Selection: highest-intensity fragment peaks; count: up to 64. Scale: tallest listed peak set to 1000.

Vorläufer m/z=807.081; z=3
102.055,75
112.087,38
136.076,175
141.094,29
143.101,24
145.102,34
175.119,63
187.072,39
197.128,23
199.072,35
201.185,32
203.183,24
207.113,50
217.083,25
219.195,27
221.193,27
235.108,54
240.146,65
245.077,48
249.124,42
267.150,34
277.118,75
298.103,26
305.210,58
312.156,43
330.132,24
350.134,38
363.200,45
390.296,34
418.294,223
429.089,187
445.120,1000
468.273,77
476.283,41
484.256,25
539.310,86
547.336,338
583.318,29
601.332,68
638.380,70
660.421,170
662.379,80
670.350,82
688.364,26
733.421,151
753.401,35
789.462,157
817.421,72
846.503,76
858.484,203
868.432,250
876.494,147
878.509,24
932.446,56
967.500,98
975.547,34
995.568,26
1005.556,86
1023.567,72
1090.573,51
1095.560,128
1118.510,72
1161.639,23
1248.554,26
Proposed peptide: [iTRAQ8plex]-YAVDDVQYADEIASVLTSR 0.99
Molecular formula: C99[13C]7H167N26[15N]O37
Intensity explained: 31%
From protein: Xaa-Pro dipeptidase (Pepd, Q5I0D7)
Location: 121-139
Neutral mass: 2418.221 Da
Residues the ladder does not order: Y8-A9, S14-V15, T17-S18
Labelled peaks:
ion	m/z
y1 +R	175.12
y3 +TS	363.20
y4 +L	476.28
y6 +SV	662.38
y7 +A	733.42
y8 +I	846.50
y9 +E	975.55
y10 +D	1090.57
b1 +[iTRAQ8plex]-Y	468.27
b2 +A	539.31
b3 +V	638.38
b4 +D	753.40
b5 +D	868.43
b6 +V	967.50
b7 +Q	1095.56
y17-NH3++	932.45
int VDD	330.13
int YAD	350.13
imm E	102.06
imm R-NH3	112.09
imm Y	136.08
whole tag	305.21

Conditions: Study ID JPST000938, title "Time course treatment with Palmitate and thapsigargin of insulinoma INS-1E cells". The sample analysed here came from Rattus rattus. The sample: material: INS-1E insulinoma cells; strain: INS-1E. Peptides were generated by digestion with trypsin. Fragment spectra were generated by HCD and measured on LTQ Orbitrap Velos.